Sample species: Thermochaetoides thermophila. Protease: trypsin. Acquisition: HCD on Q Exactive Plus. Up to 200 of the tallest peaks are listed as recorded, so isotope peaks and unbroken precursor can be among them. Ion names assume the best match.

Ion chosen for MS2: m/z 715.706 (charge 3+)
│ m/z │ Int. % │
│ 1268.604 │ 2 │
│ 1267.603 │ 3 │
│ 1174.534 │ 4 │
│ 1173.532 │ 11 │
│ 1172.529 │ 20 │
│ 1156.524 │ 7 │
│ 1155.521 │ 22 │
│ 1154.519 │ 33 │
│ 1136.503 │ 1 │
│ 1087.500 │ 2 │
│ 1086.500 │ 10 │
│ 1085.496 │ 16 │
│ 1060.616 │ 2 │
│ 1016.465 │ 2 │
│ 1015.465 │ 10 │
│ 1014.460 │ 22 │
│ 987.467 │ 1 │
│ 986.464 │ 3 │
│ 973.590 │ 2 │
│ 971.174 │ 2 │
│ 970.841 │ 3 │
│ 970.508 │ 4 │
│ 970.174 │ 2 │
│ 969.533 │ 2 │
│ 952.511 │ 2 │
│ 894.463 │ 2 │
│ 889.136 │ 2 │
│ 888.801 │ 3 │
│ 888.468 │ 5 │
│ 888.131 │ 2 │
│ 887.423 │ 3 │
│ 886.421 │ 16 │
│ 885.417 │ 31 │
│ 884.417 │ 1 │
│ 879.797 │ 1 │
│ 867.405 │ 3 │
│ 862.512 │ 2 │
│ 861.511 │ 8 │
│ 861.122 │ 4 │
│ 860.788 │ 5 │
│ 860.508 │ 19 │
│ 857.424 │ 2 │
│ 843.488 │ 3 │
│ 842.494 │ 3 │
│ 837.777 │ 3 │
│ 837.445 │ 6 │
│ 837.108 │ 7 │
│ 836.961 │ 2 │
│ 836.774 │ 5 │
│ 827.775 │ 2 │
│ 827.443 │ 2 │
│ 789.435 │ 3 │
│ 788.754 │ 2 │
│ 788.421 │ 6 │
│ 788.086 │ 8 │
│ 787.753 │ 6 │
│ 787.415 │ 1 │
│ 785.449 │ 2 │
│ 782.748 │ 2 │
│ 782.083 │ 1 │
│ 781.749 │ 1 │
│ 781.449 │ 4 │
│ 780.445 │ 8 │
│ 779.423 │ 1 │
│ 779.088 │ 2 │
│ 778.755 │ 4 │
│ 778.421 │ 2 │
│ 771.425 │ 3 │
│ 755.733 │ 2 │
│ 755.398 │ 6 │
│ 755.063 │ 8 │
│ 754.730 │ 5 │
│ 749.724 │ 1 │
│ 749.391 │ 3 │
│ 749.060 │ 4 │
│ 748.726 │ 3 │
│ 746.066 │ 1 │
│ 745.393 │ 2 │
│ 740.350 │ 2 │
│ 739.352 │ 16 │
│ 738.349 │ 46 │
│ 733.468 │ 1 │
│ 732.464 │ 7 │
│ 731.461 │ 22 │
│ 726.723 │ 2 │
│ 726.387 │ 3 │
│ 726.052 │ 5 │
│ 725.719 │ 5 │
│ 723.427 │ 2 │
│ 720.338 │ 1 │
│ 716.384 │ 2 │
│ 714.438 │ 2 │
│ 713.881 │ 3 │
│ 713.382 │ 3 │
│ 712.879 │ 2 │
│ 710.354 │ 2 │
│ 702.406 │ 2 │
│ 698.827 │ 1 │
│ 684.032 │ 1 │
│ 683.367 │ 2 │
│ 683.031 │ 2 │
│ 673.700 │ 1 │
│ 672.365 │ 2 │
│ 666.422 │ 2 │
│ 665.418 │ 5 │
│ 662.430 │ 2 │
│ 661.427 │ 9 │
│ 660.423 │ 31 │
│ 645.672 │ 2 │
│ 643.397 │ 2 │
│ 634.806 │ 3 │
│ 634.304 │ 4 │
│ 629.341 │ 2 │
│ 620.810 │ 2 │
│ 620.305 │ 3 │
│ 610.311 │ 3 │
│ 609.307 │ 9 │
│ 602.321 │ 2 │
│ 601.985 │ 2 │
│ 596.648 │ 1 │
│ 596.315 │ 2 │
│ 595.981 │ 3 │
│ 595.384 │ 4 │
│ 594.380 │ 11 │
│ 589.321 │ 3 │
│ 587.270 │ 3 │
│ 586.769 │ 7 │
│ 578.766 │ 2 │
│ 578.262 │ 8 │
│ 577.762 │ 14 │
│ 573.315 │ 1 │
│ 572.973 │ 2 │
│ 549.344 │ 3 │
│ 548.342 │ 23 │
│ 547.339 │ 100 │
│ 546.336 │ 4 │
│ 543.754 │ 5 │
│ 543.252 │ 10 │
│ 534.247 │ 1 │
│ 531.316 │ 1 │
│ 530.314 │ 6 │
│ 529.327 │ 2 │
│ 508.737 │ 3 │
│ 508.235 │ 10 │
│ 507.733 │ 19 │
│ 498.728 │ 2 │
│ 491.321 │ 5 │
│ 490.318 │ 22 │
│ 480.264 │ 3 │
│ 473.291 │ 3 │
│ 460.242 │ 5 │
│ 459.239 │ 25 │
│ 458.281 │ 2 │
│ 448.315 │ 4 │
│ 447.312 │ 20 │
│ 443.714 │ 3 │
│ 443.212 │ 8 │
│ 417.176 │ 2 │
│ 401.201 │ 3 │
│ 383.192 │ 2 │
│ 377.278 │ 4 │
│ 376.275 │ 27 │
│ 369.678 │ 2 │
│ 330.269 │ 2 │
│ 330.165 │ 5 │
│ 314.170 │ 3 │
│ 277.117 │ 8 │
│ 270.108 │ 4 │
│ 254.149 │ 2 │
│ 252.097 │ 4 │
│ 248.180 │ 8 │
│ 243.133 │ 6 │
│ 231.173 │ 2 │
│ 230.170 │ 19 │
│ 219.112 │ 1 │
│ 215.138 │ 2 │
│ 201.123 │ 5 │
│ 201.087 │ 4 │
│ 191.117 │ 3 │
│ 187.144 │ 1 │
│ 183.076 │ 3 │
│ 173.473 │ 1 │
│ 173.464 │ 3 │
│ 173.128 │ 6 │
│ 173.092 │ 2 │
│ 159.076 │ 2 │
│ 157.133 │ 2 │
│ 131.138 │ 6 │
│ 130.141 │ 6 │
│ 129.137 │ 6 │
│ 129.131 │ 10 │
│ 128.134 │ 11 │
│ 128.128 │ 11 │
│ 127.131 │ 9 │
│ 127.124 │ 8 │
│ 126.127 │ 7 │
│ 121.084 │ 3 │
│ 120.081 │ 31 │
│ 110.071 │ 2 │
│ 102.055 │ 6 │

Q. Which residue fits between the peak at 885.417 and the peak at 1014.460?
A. That is a gap of 129.043, so it matches glutamate (E) (residue mass 129.043).

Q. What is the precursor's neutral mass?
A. 2144.096 Da. Working: subtract the proton mass 1.00728 from the m/z, then multiply by 3.

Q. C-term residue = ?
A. Lysine, K.

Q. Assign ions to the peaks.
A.
102.055 → Imm-E
120.081 → Imm-F
121.084 → Imm-F isotope
126.127 → tag reporter
127.124 → tag reporter
127.131 → tag reporter
128.128 → tag reporter
128.134 → tag reporter
129.131 → tag reporter
129.137 → tag reporter
130.141 → tag reporter
131.138 → tag reporter
159.076 → int AS
173.092 → int EA-CO
173.128 → int SI-CO
183.076 → int EA-H2O
201.087 → int EA
201.123 → int SI
215.138 → int IE-CO
230.170 → cleaved tag
231.173 → cleaved tag isotope
243.133 → int IE
277.117 → int EF
314.170 → int IEA
330.165 → int SIE
376.275 → y1
377.278 → y1 isotope
401.201 → int EASI
473.291 → y2-NH3
480.264 → b2
490.318 → y2
491.321 → y2 isotope
529.327 → y3-H2O
530.314 → y3-NH3
531.316 → y3-NH3 isotope
547.339 → y3
548.342 → y3 isotope
549.344 → y3 2nd isotope
609.307 → b3
610.311 → y14+++
643.397 → y4-NH3
660.423 → y4
661.427 → y4 isotope
662.430 → y4 2nd isotope
710.354 → a4
720.338 → b4-H2O
731.461 → y5
732.464 → y5 isotope
733.468 → y5 2nd isotope
738.349 → b4
739.352 → b4 isotope
740.350 → b4 2nd isotope
842.494 → y6-H2O
857.424 → a5
860.508 → y6
861.511 → y6 isotope
862.512 → y6 2nd isotope
867.405 → b5-H2O
885.417 → b5
886.421 → b5 isotope
887.423 → b5 2nd isotope
973.590 → y7
986.464 → a6
987.467 → a6 isotope
1014.460 → b6
1015.465 → b6 isotope
1016.465 → b6 2nd isotope
1060.616 → y8
1085.496 → b7
1086.500 → b7 isotope
1087.500 → b7 2nd isotope
1154.519 → b8-H2O
1155.521 → b8-H2O isotope
1156.524 → b8-H2O 2nd isotope
1172.529 → b8
1173.532 → b8 isotope
1174.534 → b8 2nd isotope
1267.603 → b9-H2O
1268.604 → b9-H2O isotope

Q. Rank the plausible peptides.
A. (+229.16)-SYEEFEASIEALGNK(+229.16)
How sure: 99%